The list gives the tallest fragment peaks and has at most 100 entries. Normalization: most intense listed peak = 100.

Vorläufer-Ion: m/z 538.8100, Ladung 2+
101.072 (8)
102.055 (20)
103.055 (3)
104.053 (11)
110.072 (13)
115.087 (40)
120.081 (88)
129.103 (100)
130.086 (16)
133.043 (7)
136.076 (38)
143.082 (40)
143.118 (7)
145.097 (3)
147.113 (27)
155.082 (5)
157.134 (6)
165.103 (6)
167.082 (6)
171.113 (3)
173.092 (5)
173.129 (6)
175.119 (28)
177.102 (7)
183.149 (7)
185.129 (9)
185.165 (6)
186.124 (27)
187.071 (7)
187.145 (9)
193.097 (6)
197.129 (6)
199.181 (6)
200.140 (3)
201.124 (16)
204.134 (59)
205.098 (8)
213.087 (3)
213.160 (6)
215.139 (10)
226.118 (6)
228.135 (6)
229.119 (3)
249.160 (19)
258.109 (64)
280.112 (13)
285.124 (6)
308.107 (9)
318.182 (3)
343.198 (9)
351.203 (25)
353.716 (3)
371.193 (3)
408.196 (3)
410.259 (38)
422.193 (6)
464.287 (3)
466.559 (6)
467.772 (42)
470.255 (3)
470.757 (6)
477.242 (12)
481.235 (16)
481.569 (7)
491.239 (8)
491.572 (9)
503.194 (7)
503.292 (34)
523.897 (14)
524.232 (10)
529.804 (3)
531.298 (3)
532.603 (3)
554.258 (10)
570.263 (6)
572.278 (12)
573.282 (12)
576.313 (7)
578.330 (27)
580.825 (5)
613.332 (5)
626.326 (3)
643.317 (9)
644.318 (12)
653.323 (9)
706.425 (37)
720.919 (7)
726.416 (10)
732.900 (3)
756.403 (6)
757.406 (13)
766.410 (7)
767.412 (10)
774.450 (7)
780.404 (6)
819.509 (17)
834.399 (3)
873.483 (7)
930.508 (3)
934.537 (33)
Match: AADLKNLFGK (99%)
Modified residues: none
Formula: C49H81N13O14
Theoretical neutral mass: 1075.6026 Da
Matched intensity: 59%
Cleavages seen: 9 of 9
Protein match: SAFB-like transcription modulator (SLTM, Q9NWH9)
Protein's organism: Homo sapiens
Measured neutral mass: 1075.605 Da
Order not shown by the fragments: none
Assigned peaks: 115.087 is a_2, 120.081 is immonium F, 129.103 is y_1-H2O, 130.086 is y_1-NH3, 143.082 is b_2, 147.113 is y_1, 177.102 is int(FG-CO), 186.124 is y_2-H2O, 187.071 is int(AD), 200.140 is int(NL-CO), 201.124 is int(DL-CO), 204.134 is y_2, 205.098 is int(FG), 228.135 is int(NL), 229.119 is int(DL), 258.109 is b_3, 318.182 is int(LFG), 343.198 is a_4, 351.203 is y_3, 353.716 is y_6++, 371.193 is b_4, 410.259 is y_7++, 464.287 is y_4, 467.772 is y_8++, 503.292 is y_9++, 529.804 is prec-H2O++, 578.330 is y_5, 613.332 is b_6, 706.425 is y_6, 726.416 is b_7, 819.509 is y_7, 873.483 is b_8, 930.508 is b_9, 934.537 is y_8

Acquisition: Taxon: Homo sapiens. The sample: strain: K562; material: nuclear fraction; extract: total protein; method: nanoLC-MS/MS Q Exactive Plus, data-dependent. The digest was prepared with trypsin. How were the ions fragmented? By HCD.